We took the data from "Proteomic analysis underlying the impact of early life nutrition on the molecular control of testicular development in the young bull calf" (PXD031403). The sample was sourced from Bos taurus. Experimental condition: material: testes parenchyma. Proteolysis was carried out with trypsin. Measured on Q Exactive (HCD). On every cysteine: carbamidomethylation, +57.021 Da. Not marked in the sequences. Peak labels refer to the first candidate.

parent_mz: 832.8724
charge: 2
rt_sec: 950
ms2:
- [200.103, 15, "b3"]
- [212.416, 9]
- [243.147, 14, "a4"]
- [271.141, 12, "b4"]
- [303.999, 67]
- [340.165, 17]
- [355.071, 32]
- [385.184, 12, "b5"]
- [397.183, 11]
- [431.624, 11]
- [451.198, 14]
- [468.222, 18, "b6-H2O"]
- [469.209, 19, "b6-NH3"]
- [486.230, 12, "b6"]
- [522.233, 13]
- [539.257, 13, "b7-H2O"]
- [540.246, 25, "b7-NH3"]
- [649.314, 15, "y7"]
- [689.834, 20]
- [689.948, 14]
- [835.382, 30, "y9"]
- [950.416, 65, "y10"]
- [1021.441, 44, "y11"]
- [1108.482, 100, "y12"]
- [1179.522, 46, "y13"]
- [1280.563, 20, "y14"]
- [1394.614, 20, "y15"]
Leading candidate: AAGANTASAN[Deamidated]GEAGGESTK 99%
Formula: C64H105N21O31
Calculated mass: 1663.7285 Da
Precursor error: +1.0 ppm
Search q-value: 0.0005
Source protein: DnaJ homolog subfamily B member 12 (DNAJB12, Q58DR2)
Protein positions: 74-92
Measured neutral mass: 1663.730 Da
Stretches of unproven order: A1-G3, G11-E12, A13-K19